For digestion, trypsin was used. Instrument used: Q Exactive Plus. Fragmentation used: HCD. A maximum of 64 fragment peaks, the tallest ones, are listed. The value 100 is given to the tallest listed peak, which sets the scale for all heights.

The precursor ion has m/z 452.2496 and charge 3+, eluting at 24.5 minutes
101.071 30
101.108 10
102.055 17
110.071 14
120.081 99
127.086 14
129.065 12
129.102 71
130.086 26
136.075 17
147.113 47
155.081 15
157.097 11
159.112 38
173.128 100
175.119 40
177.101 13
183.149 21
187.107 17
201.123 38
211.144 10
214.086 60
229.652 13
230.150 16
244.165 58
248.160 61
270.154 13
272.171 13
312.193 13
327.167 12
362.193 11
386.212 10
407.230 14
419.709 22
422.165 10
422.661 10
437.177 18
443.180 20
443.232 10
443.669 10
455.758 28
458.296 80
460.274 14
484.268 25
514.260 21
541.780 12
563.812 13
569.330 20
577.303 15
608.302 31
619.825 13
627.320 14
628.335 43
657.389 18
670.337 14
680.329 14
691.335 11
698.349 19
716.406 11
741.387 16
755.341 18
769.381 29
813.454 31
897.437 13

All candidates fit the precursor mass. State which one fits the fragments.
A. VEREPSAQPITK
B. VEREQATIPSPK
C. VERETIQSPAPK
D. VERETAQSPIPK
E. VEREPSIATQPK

Answer: A (VEREPSAQPITK).

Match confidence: 0.99
Peak assignments:
y1	147.11
y2	248.16
y4	458.30
y4++	229.65
y6	657.39
y10++	563.81
y11++	628.34
b4	514.26
b6	698.35
b7	769.38
b8	897.44
y1-H2O	129.10
y1-NH3	130.09
y2-H2O	230.15
y5-NH3	569.33
y11-NH3++	619.83
b6-H2O	680.33
a2	201.12
a7	741.39
internal PIT	312.19
imm. Q	101.07
imm. K	101.11
imm. E	102.06